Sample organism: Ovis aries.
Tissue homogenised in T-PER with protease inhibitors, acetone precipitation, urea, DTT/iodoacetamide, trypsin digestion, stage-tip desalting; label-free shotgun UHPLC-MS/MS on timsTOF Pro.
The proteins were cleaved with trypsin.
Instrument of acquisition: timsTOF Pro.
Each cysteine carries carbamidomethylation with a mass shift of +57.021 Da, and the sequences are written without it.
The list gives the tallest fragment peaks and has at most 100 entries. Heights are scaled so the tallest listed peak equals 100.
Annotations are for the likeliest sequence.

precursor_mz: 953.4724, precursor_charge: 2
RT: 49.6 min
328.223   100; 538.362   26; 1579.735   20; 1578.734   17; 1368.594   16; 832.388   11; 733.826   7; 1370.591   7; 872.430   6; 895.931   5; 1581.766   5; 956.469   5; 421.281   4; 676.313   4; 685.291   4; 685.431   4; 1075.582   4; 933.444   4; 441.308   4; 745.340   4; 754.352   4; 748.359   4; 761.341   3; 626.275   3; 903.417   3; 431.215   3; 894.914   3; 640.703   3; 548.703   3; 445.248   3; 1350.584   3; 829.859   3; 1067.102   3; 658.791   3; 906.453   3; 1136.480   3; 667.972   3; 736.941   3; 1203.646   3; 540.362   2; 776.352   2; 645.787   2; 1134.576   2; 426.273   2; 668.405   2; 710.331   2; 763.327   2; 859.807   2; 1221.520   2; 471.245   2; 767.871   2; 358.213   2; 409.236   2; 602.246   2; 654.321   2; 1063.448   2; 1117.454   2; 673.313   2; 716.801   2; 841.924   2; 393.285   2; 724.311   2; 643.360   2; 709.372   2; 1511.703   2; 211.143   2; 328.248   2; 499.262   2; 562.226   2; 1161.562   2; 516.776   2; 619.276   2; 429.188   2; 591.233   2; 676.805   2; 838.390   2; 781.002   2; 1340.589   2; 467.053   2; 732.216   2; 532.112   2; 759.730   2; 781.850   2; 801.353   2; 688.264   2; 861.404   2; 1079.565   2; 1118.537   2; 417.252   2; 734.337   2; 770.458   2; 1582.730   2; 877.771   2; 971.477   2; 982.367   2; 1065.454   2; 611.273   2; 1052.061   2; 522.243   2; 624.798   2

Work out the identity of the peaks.
328.223 (y3), 441.308 (y4), 538.362 (y5), 685.431 (y6), 431.215 (b4), 591.233 (b5), 761.341 (b7), 832.388 (b8), 903.417 (b9), 1063.448 (b10), 1221.520 (b12), 611.273 (b12^2), 1368.594 (b13), 1578.734 (b15), 838.390 (b16^2), 1117.454 (b11-17), 602.246 (b12-18^2), 1350.584 (b13-18), 724.311 (b14-18^2), 1340.589 (a13), 211.143 (int PI), 358.213 (int FPI), 421.281 (int PIPL), 445.248 (int SFPI), 1579.735 (b15 isotope)

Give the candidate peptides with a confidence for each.
GKNMCGLAACASFPIPLV
How sure: high

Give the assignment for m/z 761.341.
m/z 761.341 represents b7, namely the first 7 residues (GKNMCGL), charge 1+.

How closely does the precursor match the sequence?
Compared with the calculated m/z (953.4728), the error amounts to -0.4 ppm.

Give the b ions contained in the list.
b4, b5, b7, b8, b9, b10, b12, b13, b15 and b16.

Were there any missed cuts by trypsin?
Cleavage did not occur after K2; the total is 1.